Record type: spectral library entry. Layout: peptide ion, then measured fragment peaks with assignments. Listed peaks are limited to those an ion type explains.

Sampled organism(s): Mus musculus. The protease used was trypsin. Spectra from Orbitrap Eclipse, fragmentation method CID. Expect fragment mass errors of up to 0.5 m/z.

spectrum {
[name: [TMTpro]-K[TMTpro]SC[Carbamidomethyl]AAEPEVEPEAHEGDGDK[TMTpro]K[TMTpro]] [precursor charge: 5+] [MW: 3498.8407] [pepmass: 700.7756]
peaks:
mass:442.29 | abundance:13 | annotation:y2²⁺ / mass:451.31 | abundance:8 | annotation:y1 / mass:528.58 | abundance:23 | annotation:b4²⁺ or y4²⁺ / mass:563.91 | abundance:6 | annotation:b5²⁺ / mass:597.83 | abundance:100 | annotation:y11³⁺ / mass:614.33 | abundance:36 | annotation:y6²⁺ / mass:628.73 | abundance:66 | annotation:b6²⁺ / mass:679.22 | abundance:40 | annotation:y7²⁺ / mass:741.37 | abundance:28 | annotation:b8²⁺ / mass:747.49 | abundance:16 | annotation:y8²⁺ /
mass:783.14 | abundance:21 | annotation:y9²⁺ / mass:791.29 | abundance:16 | annotation:b9²⁺ / mass:816.10 | abundance:21 | annotation:y17³⁺ or b17³⁺ / mass:847.55 | abundance:6 | annotation:y10²⁺ / mass:855.52 | abundance:85 | annotation:b10²⁺ / mass:873.47 | abundance:11 | annotation:b19³⁺ / mass:896.36 | abundance:56 | annotation:y11²⁺ / mass:968.93 | abundance:19 | annotation:b12²⁺ / mass:1004.37 | abundance:11 | annotation:b13²⁺ / mass:1123.02 | abundance:9 | annotation:y15²⁺
}
How sure: high, 99%

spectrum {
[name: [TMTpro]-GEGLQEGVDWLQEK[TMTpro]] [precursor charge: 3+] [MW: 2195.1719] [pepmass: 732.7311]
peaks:
mass:354.74 | abundance:7 | annotation:y3²⁺ / mass:451.41 | abundance:61 | annotation:y1 / mass:488.33 | abundance:15 | annotation:b7²⁺ / mass:504.50 | abundance:5 | annotation:y5²⁺ / mass:537.83 | abundance:21 | annotation:b8²⁺ / mass:562.28 | abundance:10 | annotation:y2-H2O or y6²⁺ / mass:580.51 | abundance:65 | annotation:y2 / mass:595.38 | abundance:11 | annotation:b9²⁺ / mass:611.51 | abundance:3 | annotation:y7²⁺ / mass:661.47 | abundance:13 | annotation:b4 /
mass:679.53 | abundance:6 | annotation:b10-H2O²⁺ / mass:688.50 | abundance:75 | annotation:b10²⁺ / mass:690.56 | abundance:7 | annotation:y3-H2O / mass:691.54 | abundance:9 | annotation:y3-NH3 / mass:708.63 | abundance:76 | annotation:y3 / mass:744.98 | abundance:37 | annotation:b11²⁺ / mass:789.43 | abundance:18 | annotation:b5 / mass:803.54 | abundance:3 | annotation:y4-H2O / mass:809.04 | abundance:5 | annotation:b12²⁺ / mass:821.58 | abundance:19 | annotation:y4 /
mass:873.59 | abundance:100 | annotation:b13²⁺ / mass:918.59 | abundance:10 | annotation:b6 / mass:975.55 | abundance:8 | annotation:b7 / mass:976.47 | abundance:3 | annotation:b7+i / mass:1007.68 | abundance:7 | annotation:y5 / mass:1074.71 | abundance:34 | annotation:b8 / mass:1122.69 | abundance:9 | annotation:y6 / mass:1189.60 | abundance:44 | annotation:b9 / mass:1190.44 | abundance:7 | annotation:b9+i / mass:1375.71 | abundance:9 | annotation:b10 /
mass:1489.00 | abundance:10 | annotation:b11
}
How sure: high, 99%

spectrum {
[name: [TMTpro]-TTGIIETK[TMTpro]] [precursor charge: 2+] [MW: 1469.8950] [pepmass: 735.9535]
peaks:
mass:406.42 | abundance:18 | annotation:b1 / mass:451.32 | abundance:50 | annotation:y1 / mass:507.45 | abundance:15 | annotation:b2 / mass:552.48 | abundance:63 | annotation:y2 / mass:564.49 | abundance:19 | annotation:b3 / mass:677.45 | abundance:68 | annotation:b4 / mass:681.38 | abundance:56 | annotation:y3 / mass:726.99 | abundance:100 | annotation:prec-H2O²⁺ / mass:790.65 | abundance:55 | annotation:b5 / mass:794.54 | abundance:76 | annotation:y4 /
mass:891.65 | abundance:14 | annotation:a6 / mass:907.49 | abundance:7 | annotation:y5 / mass:919.68 | abundance:65 | annotation:b6 / mass:964.61 | abundance:24 | annotation:y6 / mass:1002.57 | abundance:8 | annotation:b7-H2O / mass:1020.56 | abundance:43 | annotation:b7 / mass:1065.65 | abundance:53 | annotation:y7
}
How sure: high, 99%

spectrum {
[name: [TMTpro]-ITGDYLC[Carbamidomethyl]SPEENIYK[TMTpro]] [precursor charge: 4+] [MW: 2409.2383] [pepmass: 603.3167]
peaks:
mass:307.79 | abundance:33 | annotation:y2²⁺ / mass:418.34 | abundance:4 | annotation:b1 / mass:427.89 | abundance:19 | annotation:b5²⁺ / mass:451.44 | abundance:64 | annotation:y1 / mass:484.40 | abundance:65 | annotation:b6²⁺ / mass:519.48 | abundance:9 | annotation:b2 / mass:564.39 | abundance:25 | annotation:b7²⁺ / mass:614.44 | abundance:86 | annotation:y2 / mass:615.35 | abundance:9 | annotation:y2+i / mass:633.47 | abundance:8 | annotation:y8-H2O²⁺ /
mass:642.46 | abundance:32 | annotation:y8²⁺ / mass:691.49 | abundance:14 | annotation:b4 / mass:722.52 | abundance:100 | annotation:y9²⁺ / mass:778.92 | abundance:14 | annotation:y10²⁺ / mass:833.67 | abundance:19 | annotation:b12-H2O²⁺ / mass:842.58 | abundance:47 | annotation:b12²⁺ / mass:854.48 | abundance:38 | annotation:b5 / mass:890.11 | abundance:15 | annotation:b13-H2O²⁺ / mass:899.00 | abundance:60 | annotation:b13²⁺ / mass:967.57 | abundance:18 | annotation:b6 /
mass:1127.56 | abundance:5 | annotation:b7 / mass:1214.70 | abundance:7 | annotation:b8
}
How sure: high, 99%

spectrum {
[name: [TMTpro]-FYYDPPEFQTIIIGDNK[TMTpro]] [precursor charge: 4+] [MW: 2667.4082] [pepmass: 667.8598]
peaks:
mass:369.41 | abundance:12 | annotation:y4²⁺ / mass:425.95 | abundance:17 | annotation:y5²⁺ / mass:451.48 | abundance:40 | annotation:y1 / mass:482.53 | abundance:9 | annotation:y6²⁺ / mass:565.38 | abundance:19 | annotation:y2 / mass:615.45 | abundance:21 | annotation:b2 / mass:680.58 | abundance:14 | annotation:y3 / mass:737.64 | abundance:25 | annotation:y4 or b9-H2O²⁺ / mass:760.50 | abundance:7 | annotation:b3-H2O / mass:778.51 | abundance:21 | annotation:b3 /
mass:779.52 | abundance:8 | annotation:b3+i / mass:840.37 | abundance:55 | annotation:y12²⁺ / mass:888.61 | abundance:36 | annotation:y13²⁺ / mass:893.50 | abundance:100 | annotation:b4 / mass:894.54 | abundance:42 | annotation:b4+i / mass:909.92 | abundance:20 | annotation:b12²⁺ / mass:966.83 | abundance:6 | annotation:b13²⁺
}
How sure: high, 99%